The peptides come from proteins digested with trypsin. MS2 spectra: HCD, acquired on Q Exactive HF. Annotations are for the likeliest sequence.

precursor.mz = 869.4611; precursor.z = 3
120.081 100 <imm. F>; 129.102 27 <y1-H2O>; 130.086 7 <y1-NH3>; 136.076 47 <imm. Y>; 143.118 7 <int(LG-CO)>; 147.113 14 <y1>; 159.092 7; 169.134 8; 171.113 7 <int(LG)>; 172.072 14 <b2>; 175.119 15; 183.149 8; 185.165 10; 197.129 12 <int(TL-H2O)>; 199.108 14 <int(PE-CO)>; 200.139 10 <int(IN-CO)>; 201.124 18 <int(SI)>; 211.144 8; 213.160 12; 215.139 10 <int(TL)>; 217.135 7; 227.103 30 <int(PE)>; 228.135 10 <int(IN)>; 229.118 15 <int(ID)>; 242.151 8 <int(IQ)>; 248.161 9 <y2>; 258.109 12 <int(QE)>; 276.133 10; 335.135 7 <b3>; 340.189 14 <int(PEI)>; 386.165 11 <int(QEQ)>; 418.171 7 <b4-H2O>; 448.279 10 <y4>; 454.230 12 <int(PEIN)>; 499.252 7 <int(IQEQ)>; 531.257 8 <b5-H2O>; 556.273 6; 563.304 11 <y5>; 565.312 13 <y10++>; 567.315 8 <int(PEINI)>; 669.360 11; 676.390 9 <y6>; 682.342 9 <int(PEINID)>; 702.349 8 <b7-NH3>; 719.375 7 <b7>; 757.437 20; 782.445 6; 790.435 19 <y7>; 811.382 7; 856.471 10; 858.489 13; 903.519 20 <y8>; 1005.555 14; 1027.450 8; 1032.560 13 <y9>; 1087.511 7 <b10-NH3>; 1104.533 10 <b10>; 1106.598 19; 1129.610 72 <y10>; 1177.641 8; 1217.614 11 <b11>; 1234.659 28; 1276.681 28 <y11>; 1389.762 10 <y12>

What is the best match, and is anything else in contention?
1. GNYTLGIQEQIIFPEINIDSITK, probability 0.99